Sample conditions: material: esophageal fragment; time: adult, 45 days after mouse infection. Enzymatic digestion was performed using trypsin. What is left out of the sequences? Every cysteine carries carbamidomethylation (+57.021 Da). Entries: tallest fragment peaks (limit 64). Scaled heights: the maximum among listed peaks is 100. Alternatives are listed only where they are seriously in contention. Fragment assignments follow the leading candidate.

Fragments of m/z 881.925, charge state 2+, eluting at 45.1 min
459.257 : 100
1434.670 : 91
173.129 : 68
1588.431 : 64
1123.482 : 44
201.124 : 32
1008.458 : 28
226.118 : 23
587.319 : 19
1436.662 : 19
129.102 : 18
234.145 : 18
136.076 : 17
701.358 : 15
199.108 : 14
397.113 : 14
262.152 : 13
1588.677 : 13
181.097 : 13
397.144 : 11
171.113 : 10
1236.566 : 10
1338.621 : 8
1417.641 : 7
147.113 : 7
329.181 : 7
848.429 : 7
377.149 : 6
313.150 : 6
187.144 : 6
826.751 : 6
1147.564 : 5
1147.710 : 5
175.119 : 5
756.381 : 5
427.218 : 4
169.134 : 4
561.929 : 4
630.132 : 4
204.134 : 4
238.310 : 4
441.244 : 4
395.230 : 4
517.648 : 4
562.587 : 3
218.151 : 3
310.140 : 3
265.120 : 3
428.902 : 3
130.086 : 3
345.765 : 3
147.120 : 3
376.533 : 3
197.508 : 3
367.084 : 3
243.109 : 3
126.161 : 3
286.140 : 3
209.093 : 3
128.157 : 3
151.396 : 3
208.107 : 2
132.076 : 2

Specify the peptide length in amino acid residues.
The peptide has 16 residues.

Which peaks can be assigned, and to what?
129.102 is y_1-H2O, 130.086 is y_1-NH3, 147.113 is y_1, 171.113 is int PT-CO, 173.129 is a_2, 181.097 is int PT-H2O, 199.108 is int PT, 201.124 is b_2, 226.118 is int QP, 234.145 is y_2, 243.109 is int NGA, 313.150 is int PQS, 329.181 is b_3, 427.218 is int PTID, 441.244 is y_4-H2O, 459.257 is y_4, 587.319 is y_6, 701.358 is y_7, 848.429 is y_8, 1008.458 is y_9, 1123.482 is y_10, 1236.566 is y_11, 1417.641 is y_13-NH3, 1434.670 is y_13

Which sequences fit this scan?
SLQPTIDCFNGAPQSK (prob. 0.99)

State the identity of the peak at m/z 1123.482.
m/z 1123.482 is due to y_10, that is, the last 10 residues (DCFNGAPQSK), charge 1+.